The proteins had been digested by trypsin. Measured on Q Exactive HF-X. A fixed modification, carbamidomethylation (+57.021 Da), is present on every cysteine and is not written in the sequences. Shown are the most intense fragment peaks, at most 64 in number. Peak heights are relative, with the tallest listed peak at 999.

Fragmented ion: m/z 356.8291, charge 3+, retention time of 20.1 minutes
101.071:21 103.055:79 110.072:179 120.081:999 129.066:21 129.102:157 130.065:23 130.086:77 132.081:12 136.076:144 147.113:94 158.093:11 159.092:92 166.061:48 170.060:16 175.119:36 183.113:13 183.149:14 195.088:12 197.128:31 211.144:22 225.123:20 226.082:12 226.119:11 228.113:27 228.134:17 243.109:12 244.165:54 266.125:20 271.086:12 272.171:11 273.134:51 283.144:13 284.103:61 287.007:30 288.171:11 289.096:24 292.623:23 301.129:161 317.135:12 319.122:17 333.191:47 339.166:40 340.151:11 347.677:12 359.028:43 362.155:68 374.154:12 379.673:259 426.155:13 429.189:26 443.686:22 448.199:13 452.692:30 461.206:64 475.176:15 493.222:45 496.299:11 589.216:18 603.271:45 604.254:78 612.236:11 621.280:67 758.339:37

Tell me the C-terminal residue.
K (lysine).

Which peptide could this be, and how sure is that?
FYHQCWK
Posterior probability: 99%

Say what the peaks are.
101.07,imm(Q)
110.07,imm(H)
120.08,imm(F)
129.10,y1-H2O
130.09,y1-NH3
136.08,imm(Y)
147.11,y1
159.09,imm(W)
266.13,internal HQ
273.13,internal YH-CO
283.14,a2
289.10,internal QC
301.13,internal YH
333.19,y2
379.67,y5++
426.16,internal HQC
429.19,internal YHQ
448.20,b3
452.69,y6-NH3++
461.21,y6++
475.18,internal QCW
493.22,y3
589.22,internal YHQC
603.27,y4-H2O
604.25,y4-NH3
612.24,internal HQCW
621.28,y4
758.34,y5

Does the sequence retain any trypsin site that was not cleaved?
No missed cleavages.

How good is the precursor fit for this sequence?
+0.7 ppm, based on a calculated m/z of 356.8289.